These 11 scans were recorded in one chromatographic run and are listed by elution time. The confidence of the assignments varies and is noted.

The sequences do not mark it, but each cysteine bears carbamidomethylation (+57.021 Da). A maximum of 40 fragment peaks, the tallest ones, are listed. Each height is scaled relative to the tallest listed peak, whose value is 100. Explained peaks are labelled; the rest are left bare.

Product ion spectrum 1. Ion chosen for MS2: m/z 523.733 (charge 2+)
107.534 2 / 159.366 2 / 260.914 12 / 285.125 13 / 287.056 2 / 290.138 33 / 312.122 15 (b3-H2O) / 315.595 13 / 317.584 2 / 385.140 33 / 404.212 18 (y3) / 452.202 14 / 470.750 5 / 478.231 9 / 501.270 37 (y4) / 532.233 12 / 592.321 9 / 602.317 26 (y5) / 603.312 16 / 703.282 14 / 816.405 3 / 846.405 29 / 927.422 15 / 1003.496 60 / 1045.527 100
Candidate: EAEDTPQEK - probable

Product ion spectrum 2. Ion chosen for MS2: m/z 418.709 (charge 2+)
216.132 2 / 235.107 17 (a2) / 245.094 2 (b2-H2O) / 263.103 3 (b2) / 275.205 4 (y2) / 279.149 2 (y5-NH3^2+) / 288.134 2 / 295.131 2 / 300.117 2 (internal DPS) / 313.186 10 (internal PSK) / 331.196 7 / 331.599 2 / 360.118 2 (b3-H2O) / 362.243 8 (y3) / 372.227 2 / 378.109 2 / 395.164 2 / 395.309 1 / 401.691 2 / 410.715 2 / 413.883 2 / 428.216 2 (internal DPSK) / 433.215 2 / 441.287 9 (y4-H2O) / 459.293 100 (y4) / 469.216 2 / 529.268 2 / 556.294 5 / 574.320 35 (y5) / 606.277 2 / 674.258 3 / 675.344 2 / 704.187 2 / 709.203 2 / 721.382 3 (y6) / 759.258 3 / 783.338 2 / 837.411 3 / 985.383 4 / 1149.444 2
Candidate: DFDPSKK - confident

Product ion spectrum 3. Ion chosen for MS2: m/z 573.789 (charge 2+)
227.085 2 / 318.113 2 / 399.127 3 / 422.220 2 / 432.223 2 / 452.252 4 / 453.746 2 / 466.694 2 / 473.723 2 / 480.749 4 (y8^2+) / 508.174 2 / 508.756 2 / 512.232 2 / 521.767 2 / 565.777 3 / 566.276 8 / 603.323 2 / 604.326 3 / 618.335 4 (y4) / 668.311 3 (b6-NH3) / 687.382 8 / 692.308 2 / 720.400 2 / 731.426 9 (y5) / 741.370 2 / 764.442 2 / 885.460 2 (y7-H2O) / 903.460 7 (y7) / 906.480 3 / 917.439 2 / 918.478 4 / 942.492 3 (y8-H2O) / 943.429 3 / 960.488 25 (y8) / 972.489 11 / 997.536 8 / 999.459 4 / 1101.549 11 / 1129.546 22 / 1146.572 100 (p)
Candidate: WGGDIRWEK - confident

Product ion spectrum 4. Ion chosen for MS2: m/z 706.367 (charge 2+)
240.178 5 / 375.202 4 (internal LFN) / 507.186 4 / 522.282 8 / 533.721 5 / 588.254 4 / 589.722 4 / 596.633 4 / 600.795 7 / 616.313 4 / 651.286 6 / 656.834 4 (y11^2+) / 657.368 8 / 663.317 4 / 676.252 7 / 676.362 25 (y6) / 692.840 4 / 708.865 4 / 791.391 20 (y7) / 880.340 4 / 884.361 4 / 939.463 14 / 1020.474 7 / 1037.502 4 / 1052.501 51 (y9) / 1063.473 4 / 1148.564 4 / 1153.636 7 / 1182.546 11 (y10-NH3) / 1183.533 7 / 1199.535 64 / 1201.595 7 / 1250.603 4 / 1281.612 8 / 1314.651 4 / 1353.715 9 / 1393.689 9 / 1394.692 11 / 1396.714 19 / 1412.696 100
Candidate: VLFNFDSENAKK - probable

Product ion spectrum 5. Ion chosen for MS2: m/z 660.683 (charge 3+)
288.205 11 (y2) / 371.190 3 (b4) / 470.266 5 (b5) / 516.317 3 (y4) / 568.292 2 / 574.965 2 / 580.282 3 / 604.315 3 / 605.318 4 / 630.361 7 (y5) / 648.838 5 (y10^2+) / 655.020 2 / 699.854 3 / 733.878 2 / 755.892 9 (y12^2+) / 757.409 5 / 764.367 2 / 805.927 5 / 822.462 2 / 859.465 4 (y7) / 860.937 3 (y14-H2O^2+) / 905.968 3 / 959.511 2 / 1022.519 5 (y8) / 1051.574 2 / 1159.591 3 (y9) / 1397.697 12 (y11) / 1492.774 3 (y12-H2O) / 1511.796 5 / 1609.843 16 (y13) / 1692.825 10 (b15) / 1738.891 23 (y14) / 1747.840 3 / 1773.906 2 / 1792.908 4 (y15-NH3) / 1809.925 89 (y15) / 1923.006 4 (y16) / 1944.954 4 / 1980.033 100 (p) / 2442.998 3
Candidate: GIAEVITHHYTQNIDLR - confident

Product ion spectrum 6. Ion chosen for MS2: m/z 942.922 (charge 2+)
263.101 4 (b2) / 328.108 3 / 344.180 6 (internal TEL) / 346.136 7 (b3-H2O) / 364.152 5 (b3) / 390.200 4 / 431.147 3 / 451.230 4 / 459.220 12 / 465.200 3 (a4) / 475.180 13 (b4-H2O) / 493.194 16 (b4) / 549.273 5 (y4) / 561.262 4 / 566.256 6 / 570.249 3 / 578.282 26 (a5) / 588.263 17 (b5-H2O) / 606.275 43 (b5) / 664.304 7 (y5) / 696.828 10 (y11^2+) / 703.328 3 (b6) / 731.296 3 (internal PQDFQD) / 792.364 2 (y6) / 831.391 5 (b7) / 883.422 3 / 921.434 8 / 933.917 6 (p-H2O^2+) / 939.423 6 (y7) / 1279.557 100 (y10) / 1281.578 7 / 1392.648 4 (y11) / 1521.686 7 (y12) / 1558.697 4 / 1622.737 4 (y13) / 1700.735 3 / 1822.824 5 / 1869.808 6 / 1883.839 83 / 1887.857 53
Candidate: FDTELPQDFQDCIEK - likely; or FDTELPQDFQDCLEK - unlikely
Mass alone cannot separate the I and L versions.

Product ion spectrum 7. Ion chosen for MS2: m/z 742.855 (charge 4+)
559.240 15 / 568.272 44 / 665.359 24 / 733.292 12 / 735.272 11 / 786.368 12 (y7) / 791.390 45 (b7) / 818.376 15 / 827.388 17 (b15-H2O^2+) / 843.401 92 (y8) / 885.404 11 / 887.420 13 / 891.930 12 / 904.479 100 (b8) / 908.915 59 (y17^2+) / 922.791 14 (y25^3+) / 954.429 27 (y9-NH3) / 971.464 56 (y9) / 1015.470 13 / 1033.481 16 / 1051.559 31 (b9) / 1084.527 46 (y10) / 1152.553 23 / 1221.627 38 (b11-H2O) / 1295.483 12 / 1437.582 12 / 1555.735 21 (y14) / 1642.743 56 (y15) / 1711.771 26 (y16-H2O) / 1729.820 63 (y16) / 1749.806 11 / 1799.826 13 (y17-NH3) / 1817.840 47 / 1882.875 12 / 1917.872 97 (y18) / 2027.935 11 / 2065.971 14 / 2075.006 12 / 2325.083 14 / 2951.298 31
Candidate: DSAIKFELFTSSSEENVIQGSQEGHTK - probable

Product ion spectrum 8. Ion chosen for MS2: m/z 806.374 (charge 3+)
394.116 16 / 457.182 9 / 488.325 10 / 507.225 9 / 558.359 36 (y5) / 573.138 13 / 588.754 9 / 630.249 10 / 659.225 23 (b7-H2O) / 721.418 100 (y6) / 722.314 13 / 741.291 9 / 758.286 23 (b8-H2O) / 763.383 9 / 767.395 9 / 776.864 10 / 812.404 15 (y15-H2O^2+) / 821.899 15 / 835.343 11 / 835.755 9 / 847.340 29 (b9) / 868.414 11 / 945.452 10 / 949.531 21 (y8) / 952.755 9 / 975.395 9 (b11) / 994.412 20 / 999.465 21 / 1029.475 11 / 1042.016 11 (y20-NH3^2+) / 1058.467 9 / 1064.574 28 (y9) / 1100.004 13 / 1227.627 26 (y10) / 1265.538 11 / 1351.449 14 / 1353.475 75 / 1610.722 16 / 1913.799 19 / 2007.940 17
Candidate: DSDGSNTVAGATNYDDLYANILK - probable

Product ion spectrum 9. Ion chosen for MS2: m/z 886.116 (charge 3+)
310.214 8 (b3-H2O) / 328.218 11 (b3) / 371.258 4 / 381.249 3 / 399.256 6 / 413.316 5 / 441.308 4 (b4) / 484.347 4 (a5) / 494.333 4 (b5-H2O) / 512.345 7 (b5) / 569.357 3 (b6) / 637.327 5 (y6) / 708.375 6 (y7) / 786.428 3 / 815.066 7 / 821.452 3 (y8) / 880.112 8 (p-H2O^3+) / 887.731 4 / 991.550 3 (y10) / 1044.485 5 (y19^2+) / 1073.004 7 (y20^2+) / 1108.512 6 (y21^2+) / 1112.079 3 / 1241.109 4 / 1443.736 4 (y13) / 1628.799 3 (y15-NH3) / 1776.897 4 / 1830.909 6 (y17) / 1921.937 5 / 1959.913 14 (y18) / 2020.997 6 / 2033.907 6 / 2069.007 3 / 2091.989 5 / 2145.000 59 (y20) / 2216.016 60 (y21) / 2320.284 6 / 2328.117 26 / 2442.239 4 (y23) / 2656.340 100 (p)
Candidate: ITLLAGQEANDSHWEGLIASAQGFK - confident

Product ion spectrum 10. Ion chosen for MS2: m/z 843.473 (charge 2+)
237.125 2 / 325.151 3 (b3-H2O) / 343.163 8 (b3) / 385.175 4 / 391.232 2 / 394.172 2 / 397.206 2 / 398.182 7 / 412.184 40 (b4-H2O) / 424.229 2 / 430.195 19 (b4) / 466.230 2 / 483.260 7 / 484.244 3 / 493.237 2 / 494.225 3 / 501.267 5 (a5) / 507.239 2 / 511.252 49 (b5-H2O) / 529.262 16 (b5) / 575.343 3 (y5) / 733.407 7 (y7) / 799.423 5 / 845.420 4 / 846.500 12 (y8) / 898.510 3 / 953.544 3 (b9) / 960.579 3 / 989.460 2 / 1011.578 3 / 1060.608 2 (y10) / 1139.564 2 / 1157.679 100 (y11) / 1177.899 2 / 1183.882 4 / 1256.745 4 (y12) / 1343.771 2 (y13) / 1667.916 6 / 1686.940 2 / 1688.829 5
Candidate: DLNSVPTLLGTTDVIK - probable

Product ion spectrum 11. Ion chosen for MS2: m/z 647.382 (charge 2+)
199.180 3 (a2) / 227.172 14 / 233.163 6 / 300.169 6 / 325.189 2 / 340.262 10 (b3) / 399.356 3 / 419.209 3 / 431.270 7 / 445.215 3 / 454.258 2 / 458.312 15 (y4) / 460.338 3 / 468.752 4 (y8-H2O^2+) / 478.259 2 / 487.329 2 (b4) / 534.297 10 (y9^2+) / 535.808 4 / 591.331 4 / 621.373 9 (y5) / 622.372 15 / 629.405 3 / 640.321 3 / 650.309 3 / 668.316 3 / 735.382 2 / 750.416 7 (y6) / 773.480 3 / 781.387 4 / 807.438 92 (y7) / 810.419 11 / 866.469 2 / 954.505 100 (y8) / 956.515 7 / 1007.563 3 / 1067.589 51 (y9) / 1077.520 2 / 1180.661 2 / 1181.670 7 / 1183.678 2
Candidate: ILLFGEYGIIR - confident

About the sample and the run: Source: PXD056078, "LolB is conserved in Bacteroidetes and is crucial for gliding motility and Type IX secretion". The sample under study is from Flavobacterium johnsoniae. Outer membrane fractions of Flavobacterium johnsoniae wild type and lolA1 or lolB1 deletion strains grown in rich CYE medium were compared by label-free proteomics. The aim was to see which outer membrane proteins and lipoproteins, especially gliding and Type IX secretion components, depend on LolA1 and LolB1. The peptides result from digestion with trypsin. Instrument of acquisition: timsTOF Pro.